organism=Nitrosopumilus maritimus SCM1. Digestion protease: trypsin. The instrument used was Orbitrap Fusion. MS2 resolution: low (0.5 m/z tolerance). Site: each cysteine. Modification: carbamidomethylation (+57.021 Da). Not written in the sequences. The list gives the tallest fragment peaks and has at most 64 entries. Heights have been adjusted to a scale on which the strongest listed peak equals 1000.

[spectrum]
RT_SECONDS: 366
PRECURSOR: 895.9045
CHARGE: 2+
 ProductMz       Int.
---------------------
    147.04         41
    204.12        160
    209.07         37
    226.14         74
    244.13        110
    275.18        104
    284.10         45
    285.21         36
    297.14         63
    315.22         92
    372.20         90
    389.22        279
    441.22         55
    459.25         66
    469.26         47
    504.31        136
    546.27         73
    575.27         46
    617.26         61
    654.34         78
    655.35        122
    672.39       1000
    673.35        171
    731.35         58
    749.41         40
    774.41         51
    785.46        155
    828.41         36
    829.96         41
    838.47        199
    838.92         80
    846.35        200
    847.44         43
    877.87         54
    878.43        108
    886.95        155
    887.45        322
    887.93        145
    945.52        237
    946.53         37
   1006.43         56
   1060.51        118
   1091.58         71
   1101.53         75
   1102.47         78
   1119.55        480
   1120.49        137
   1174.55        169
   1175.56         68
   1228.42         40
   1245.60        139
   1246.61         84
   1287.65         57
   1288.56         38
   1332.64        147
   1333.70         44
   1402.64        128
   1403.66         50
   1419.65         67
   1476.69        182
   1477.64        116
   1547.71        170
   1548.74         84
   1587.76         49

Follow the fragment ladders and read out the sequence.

Neutral precursor mass: 1789.794 Da, from m/z 895.9045 at charge 2+.

Here is the y series, read from the C-terminus and starting from water plus a proton (19.018):
y1 147.04: +128.02 = K/Q
y2 204.12: +57.08 = G
y3 275.18: +71.06 = A
y4 389.22: +114.04 = N
y5 504.31: +115.09 = D
y6 575.27: +70.96 = A
y7 672.39: +97.12 = P
y8 785.46: +113.07 = L/I
y9 945.52: +160.06 = C(+57.02)
y10 1060.51: +114.99 = D
y11 1174.55: +114.04 = N
y12 1245.60: +71.05 = A
y13 1332.64: +87.04 = S
y14 1419.65: +87.01 = S
y15 1476.69: +57.04 = G
y16 1547.71: +71.02 = A
Delta mass, final y ion to intact peptide (MH+): 243.09 = a gap that may be D + K/Q, or E + N, or G + W, or R + S (this step gives no order)

The b ladder begins at 1.007 (a proton) and is read from the N-terminus:
b2 244.13: +243.12 = a gap that may be D + K/Q, or E + N, or G + W, or R + S (this step gives no order)
b3 315.22: +71.09 = A
b4 372.20: +56.98 = G
b5 459.25: +87.05 = S
b6 546.27: +87.02 = S
b7 617.26: +70.99 = A
b8 731.35: +114.09 = N
b9 846.35: +115.00 = D
b10 1006.43: +160.08 = C(+57.02)
b11 1119.55: +113.12 = L/I
b13 1287.65: +168.10 = a gap that may be A + P (this step gives no order)
b14 1402.64: +114.99 = D
b16 1587.76: +185.12 = a gap that may be A + N, or G + K/Q (this step gives no order)
Step from the last b ion to MH+ less water: 185.03 = a gap that may be A + N, or G + K/Q (this step gives no order)

What the steps support is [243.12 Da]AGSSANDCLPADNAG(K/Q); they leave the rest open. Any L could be I.

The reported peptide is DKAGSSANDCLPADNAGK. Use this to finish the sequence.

243.12 = DK (calculated 243.122)
Total: 1789.790 Da calculated, 1789.794 Da from the precursor.

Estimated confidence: very high, 99%
Interpreted peaks: 147.04 is y1 +K | 204.12 is y2 +G | 275.18 is y3 +A | 389.22 is y4 +N | 504.31 is y5 +D | 575.27 is y6 +A | 672.39 is y7 +P | 785.46 is y8 +L | 945.52 is y9 +C | 1060.51 is y10 +D | 1174.55 is y11 +N | 1245.60 is y12 +A | 1332.64 is y13 +S | 1419.65 is y14 +S | 1476.69 is y15 +G | 1547.71 is y16 +A | 774.41 is y16^2 | 838.47 is y17^2 +K | 244.13 is b2 +DK | 315.22 is b3 +A | 372.20 is b4 +G | 459.25 is b5 +S | 546.27 is b6 +S | 617.26 is b7 +A | 731.35 is b8 +N | 846.35 is b9 +D | 1006.43 is b10 +C | 1119.55 is b11 +L | 1287.65 is b13 +PA | 1402.64 is b14 +D | 1587.76 is b16 +NA | 654.34 is y7-H2O | 655.35 is y7-NH3 | 226.14 is b2-H2O | 297.14 is b3-H2O | 441.22 is b5-H2O | 828.41 is b9-H2O | 1101.53 is b11-H2O | 1102.47 is b11-NH3 | 1091.58 is a11 | 886.95 is precursor-H2O^2 | 673.35 is y7 M+1 | 847.44 is b9 M+1 | 946.53 is y9 M+1 | 1120.49 is b11 M+1 | 1175.56 is y11 M+1 | 1246.61 is y12 M+1 | 1288.56 is b13 M+1 | 1333.70 is y13 M+1 | 1403.66 is b14 M+1 | 1477.64 is y15 M+1 | 1548.74 is y16 M+1